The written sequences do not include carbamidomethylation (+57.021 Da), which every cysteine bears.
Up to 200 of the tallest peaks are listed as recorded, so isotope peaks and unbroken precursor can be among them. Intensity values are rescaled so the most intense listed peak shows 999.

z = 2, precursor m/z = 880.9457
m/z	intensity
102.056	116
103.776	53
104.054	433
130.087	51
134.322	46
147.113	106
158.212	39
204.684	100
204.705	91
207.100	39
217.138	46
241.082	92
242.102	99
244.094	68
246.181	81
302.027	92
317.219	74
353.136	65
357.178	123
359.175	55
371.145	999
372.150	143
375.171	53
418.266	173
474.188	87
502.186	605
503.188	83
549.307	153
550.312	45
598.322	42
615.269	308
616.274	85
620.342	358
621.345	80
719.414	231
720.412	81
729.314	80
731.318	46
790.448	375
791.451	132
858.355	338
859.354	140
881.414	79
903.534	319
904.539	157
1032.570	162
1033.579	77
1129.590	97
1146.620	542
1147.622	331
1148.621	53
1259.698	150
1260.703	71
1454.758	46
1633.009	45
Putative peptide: unassigned
Measured neutral mass: 1759.877 Da

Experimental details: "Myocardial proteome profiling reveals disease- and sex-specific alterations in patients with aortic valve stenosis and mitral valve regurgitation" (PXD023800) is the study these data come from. Taxonomy: Homo sapiens. Left ventricular myocardial biopsies from patients with aortic valve stenosis, mitral valve regurgitation and healthy donor hearts were profiled by label-free proteomics to find disease- and sex-specific protein changes. Individual samples were measured on an Orbitrap Fusion, and a pooled reference peptide mix from all groups was measured on a Q Exactive HF-X. The sample: run type: pooled QC; method: Q Exactive HF-X, label-free data-dependent acquisition, unfractionated. Protease used: trypsin. Spectra were acquired by HCD fragmentation.